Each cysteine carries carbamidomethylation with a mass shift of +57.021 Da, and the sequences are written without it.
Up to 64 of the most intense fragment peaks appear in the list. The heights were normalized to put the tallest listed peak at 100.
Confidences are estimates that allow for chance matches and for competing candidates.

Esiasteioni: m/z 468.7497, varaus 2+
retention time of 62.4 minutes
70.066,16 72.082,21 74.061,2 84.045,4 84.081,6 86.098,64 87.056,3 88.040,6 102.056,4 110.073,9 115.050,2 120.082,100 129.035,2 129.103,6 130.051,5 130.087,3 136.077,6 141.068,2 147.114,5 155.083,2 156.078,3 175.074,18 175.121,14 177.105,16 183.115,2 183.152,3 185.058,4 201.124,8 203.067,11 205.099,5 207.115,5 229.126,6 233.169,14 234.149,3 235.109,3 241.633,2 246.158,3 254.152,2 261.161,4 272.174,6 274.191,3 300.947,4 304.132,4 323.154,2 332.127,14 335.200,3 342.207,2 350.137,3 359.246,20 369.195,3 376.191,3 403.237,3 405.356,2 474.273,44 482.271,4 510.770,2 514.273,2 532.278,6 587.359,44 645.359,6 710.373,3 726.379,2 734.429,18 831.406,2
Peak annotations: y1 at 175.121; y2 at 246.158; y3 at 359.246; y4 at 474.273; y5 at 587.359; y6 at 734.429; b2 at 203.067; b3 at 350.137; y4-NH3²⁺ at 229.126; b2-H2O at 185.058; b3-H2O at 332.127; a1 at 88.040; a2 at 175.074; internal SF-CO at 207.115; internal FL-CO at 233.169; internal SF at 235.109; internal FL at 261.161; internal LDL at 342.207; internal FLD at 376.191; Imm-L/I at 86.098; Imm-F at 120.082
Top hit: DSFLDLAR, probability 99%
Modifications: none
Calculated monoisotopic mass: 935.4712 Da
Mass error: +14.5 ppm
Share of listed intensity explained: 67%
Bond coverage: 6 of 7
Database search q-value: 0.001
Neutral mass: 935.485 Da
Specificity: one end was not made by the enzyme

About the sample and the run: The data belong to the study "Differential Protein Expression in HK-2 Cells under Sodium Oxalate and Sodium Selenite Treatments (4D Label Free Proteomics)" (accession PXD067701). The sample derives from Homo sapiens. Urea lysis, FASP trypsin digestion; nanoLC (EASY nLC 1200, 30 cm C18, 150 min gradient) on Q Exactive HF-X, data-dependent acquisition, HCD top 60. Sample details: strain: HK-2; material: cells; treatment: sodium oxalate. Digestion of the proteins employed trypsin. Fragmentation by HCD.